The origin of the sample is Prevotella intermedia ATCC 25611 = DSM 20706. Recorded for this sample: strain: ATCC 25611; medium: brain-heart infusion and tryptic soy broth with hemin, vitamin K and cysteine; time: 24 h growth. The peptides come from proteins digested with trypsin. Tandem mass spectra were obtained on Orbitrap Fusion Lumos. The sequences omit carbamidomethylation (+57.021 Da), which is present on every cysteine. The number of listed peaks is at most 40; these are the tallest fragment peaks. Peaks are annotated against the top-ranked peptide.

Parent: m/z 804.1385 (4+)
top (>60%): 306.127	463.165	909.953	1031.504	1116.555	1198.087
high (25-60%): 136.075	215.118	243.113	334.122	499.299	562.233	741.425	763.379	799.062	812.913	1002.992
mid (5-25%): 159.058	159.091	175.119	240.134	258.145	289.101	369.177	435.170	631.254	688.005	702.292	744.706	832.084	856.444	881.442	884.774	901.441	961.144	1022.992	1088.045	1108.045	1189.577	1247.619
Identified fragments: y1+ +R (175.119) | y4+ +PIN (499.299) | y6+ +LE (741.425) | y12++ (763.379) | y13++ +V (812.913) | y14++ +H (881.442) | y15++ +G (909.953) | y16++ +W (1002.992) | y17++ +G (1031.504) | y17+++ (688.005) | y18++ +L (1088.045) | y19++ +G (1116.555) | y19+++ (744.706) | y20++ +Y (1198.087) | y20+++ (799.062) | y21++ +V (1247.619) | y21+++ (832.084) | y23+++ +SA (884.774) | b2+ +[Delta:H(2)C(2)]-CF (334.122) | b3+ +E (463.165) | b4+ +V (562.233) | y15-NH3++ (901.441) | y17-NH3++ (1022.992) | y19-NH3++ (1108.045) | y20-NH3++ (1189.577) | b5-H2O+ (631.254) | b6-H2O+ (702.292) | a1+ (159.058) | a2+ (306.127) | a3+ (435.170) | internal-VSA-H2O (240.134) | internal-VSA (258.145) | immonium Y (136.075) | immonium W (159.091)
Possible sequences:
  [Delta:H(2)C(2)]-CFEVSAVYGLGWGHVFNHRDDLEPINR (0.90)
Modifications: an acetaldehyde adduct on the N-terminus; Theoretical neutral mass: 3212.5250 Da; Explained intensity: 90%; Cleavages seen: 16 of 26; Neutral mass: 3212.525 Da